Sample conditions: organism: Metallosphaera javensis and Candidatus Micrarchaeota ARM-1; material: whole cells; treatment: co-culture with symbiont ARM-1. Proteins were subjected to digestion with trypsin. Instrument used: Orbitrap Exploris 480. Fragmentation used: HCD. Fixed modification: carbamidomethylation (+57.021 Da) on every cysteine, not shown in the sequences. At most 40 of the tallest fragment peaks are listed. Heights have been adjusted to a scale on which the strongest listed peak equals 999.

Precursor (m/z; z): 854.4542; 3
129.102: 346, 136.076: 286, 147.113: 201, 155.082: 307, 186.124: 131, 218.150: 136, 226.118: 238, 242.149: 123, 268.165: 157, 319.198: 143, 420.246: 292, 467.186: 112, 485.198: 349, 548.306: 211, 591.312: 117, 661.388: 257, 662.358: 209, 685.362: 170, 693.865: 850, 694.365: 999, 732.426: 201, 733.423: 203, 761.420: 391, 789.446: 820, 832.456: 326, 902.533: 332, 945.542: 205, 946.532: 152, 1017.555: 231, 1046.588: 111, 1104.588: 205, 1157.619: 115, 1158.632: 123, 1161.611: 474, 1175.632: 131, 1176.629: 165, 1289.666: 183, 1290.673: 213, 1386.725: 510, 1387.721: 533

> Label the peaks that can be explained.
- 147.11: y1
- 218.15: y2
- 319.20: y3
- 420.25: y4
- 548.31: y5
- 661.39: y6
- 732.43: y7
- 789.45: y8
- 902.53: y9
- 1017.56: y10
- 1104.59: y11
- 1161.61: y12
- 1289.67: y14
- 1386.73: y15
- 693.87: y15^2+
- 186.12: b2
- 591.31: b5
- 662.36: b6
- 761.42: b7
- 832.46: b8
- 945.54: b9
- 1046.59: b10
- 1175.63: b11
- 129.10: y1-H2O
- 1157.62: b11-H2O
- 733.42: a7
- 155.08: int PG
- 226.12: int PGA
- 242.15: int LQ
- 485.20: int PGAGSD
- 136.08: immonium Y
- 694.37: y15^2+ 13C
- 1158.63: b11-H2O 13C
- 1176.63: b11 13C
- 1290.67: y14 13C
- 1387.72: y15 13C

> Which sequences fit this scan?
GKEIYAVALTEPGAGSDLGALQTTAK [99%]

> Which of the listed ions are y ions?
y1, y2, y3, y4, y5, y6, y7, y8, y9, y10, y11, y12, y14 and y15.

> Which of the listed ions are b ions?
b2, b5, b6, b7, b8, b9, b10 and b11.

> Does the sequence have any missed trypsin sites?
Yes; the enzyme missed 1, after K2.